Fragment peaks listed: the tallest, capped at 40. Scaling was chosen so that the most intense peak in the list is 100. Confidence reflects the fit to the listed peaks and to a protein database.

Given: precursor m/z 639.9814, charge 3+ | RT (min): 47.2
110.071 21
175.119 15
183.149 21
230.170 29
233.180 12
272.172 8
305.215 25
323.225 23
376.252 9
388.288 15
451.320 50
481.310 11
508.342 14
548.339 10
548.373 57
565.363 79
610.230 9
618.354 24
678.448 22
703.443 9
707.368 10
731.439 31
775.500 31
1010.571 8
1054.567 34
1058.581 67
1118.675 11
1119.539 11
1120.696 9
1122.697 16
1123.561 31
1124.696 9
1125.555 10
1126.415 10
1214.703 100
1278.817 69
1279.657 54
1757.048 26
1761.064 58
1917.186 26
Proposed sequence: QHM[Oxidation]DVSGEENPLNK[TMTpro] 0.90
Mods: oxidation on M3 and a TMTpro tag on K14
Chemical formula: C73[13C]7H129N21[15N]2O29S
Calculated monoisotopic mass: 1916.9223 Da
Error: +0.0 ppm
Explained intensity: 24%
Bond coverage: 4 of 13
Order taken from the database: Q1-N10
Assignments: immonium H at 110.071; cleaved tag at 305.215; y1 at 451.320; y2-NH3 at 548.339; y2 at 565.363; b5-NH3 at 610.230; y3 at 678.448; y4 at 775.500; b10-NH3 at 1126.415

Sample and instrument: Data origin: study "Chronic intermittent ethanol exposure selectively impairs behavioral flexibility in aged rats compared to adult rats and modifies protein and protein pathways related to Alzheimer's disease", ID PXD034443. Sample organism: Rattus norvegicus. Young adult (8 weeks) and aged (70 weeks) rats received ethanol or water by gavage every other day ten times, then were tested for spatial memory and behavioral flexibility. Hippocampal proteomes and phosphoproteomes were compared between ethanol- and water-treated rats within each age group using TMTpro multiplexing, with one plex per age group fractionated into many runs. Recorded for this sample: material: hippocampus; time: young adult (8 weeks old at start); tmt mix: ethanol gavage and water gavage rats; fraction: 8. The proteins were cleaved with trypsin. These spectra were measured on Q Exactive HF.